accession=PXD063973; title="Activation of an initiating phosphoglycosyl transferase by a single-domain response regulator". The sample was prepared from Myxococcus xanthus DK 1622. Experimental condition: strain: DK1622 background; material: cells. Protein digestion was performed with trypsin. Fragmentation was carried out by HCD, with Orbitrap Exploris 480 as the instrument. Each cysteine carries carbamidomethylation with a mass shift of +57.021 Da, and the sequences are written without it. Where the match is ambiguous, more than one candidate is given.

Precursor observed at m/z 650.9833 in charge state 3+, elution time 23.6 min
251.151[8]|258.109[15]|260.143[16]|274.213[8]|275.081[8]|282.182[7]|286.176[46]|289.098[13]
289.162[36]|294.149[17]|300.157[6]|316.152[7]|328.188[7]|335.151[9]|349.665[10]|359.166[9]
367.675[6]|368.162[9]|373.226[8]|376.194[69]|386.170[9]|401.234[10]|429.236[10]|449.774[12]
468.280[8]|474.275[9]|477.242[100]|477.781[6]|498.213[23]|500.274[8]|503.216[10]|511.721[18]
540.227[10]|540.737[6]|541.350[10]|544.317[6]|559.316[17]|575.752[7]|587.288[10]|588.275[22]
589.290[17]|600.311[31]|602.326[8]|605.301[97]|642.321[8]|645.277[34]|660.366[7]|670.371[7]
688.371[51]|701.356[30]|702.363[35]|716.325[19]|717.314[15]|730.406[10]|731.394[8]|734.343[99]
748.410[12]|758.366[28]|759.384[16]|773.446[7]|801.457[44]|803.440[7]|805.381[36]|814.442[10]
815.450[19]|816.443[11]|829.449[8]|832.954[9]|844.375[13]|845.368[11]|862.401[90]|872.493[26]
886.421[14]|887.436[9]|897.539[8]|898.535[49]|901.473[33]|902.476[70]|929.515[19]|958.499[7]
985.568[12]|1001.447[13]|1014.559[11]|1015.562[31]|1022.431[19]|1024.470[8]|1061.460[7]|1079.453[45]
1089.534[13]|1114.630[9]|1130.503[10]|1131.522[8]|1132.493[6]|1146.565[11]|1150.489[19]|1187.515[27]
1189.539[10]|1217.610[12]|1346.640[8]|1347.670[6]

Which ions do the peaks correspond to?
289.16 (y3 +GGR), 376.19 (y4 +S), 477.24 (y5 +T), 605.30 (y6 +Q), 734.34 (y7 +E), 367.68 (y7(2+)), 805.38 (y8 +A), 862.40 (y9 +G), 1022.43 (y10 +C), 511.72 (y10(2+)), 1079.45 (y11 +G), 540.23 (y11(2+)), 1150.49 (y12 +A), 575.75 (y12(2+)), 260.14 (b2 +MK), 373.23 (b3 +L), 474.28 (b4 +T), 688.37 (b6 +DV), 801.46 (b7 +L), 401.23 (b7(2+)), 872.49 (b8 +A), 929.52 (b9 +G), 1089.53 (b10 +C), 1146.57 (b11 +G), 1217.61 (b12 +A), 1346.64 (b13 +E), 359.17 (y4-NH3), 587.29 (y6-H2O), 588.28 (y6-NH3), 294.15 (y6-H2O(2+)), 717.31 (y7-NH3), 845.37 (y9-NH3), 258.11 (internal EQ), 275.08 (internal GCG), 289.10 (internal AGC), 316.15 (internal TDV), 328.19 (internal DVL), 386.17 (internal GAEQ), 429.24 (internal LTDV)

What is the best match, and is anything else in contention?
1) MKLTDVLAGCGAEQTSGGR	confident
Likely also present: IGEDQLFYCR/2 at m/z 650.80, with 300.16 (b3), 335.15 (y2), 498.21 (y3), 758.37 (y5), 886.42 (y6), 1001.45 (y7), 1187.52 (y9)